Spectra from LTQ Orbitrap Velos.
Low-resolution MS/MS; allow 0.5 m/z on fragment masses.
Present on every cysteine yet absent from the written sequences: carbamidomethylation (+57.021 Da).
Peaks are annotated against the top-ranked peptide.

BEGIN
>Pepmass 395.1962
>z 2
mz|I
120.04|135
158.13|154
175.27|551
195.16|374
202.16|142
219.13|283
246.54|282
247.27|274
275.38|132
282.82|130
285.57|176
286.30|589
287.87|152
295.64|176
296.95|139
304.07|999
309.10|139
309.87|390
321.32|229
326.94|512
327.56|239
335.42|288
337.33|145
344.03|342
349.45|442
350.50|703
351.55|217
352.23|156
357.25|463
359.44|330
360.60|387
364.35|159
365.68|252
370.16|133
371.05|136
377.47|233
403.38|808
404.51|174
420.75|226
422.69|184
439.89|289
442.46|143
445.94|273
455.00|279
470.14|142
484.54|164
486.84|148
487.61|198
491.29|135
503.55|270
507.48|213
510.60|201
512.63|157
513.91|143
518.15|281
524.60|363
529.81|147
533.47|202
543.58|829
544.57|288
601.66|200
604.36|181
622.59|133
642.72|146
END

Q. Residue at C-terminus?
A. Arginine (R)

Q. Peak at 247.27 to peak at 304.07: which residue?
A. Measured gap 56.80 versus residue mass 57.02: a match to glycine (G).

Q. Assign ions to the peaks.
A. 175.27 -> y1+, 543.58 -> y5+, 247.27 -> b2+, 304.07 -> b3+, 286.30 -> b3-H2O+, 120.04 -> a1+, 219.13 -> a2+, 544.57 -> y5+ iso1

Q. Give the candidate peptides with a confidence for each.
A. M[Oxidation]VGDVPR
Assignment confidence: 95%

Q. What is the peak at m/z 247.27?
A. m/z 247.27 is identified as b2+, representing the first 2 residues (MV), charge 1+.